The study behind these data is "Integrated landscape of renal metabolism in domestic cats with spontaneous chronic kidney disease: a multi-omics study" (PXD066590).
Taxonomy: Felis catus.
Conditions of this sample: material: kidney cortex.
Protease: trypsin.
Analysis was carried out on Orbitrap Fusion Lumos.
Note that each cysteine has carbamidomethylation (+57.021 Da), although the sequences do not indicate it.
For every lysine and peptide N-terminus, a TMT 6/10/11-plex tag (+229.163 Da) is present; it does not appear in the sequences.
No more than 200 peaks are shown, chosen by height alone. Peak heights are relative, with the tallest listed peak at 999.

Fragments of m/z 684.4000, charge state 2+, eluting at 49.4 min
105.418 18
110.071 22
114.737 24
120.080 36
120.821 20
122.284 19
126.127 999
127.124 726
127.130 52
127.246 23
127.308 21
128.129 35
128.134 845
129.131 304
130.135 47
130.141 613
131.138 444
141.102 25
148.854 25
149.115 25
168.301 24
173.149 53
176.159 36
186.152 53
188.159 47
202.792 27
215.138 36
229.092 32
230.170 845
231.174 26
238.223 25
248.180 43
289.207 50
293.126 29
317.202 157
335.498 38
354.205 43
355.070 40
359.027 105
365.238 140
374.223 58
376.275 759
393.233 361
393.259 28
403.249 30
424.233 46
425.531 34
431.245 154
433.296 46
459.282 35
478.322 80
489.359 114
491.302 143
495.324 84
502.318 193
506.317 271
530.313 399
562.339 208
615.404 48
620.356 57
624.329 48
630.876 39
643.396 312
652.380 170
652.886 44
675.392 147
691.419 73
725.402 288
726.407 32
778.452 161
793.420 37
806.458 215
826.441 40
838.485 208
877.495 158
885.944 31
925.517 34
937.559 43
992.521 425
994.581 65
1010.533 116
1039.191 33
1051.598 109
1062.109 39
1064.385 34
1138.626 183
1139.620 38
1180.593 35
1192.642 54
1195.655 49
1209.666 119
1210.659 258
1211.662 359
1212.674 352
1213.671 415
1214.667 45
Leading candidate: SGGVLYADK, probability 0.99
Modifications: only the fixed ones | Precursor error: -0.6 ppm | Explained intensity: 65% | Source protein: FAD dependent oxidoreductase domain-containing protein (PIPOX, A0ABI8ALK1) | Position in protein: 145-153 | Organism: Felis catus | Neutral mass: 1366.785 Da | Residues whose order the peaks leave open: none
Fragment matches:
126.127 → reporter
127.124 → reporter
127.130 → reporter
128.129 → reporter
128.134 → reporter
129.131 → reporter
130.135 → reporter
130.141 → reporter
131.138 → reporter
230.170 → whole tag
231.174 → whole tag 13C
289.207 → a1
317.202 → b1
374.223 → b2
376.275 → y1
403.249 → a3
431.245 → b3
491.302 → y2
502.318 → a4
530.313 → b4
562.339 → y3
615.404 → a5
643.396 → b5
675.392 → precursor-H2O²⁺
725.402 → y4
726.407 → y4 13C
806.458 → b6
838.485 → y5
877.495 → b7
937.559 → y6
992.521 → b8
994.581 → y7
1051.598 → y8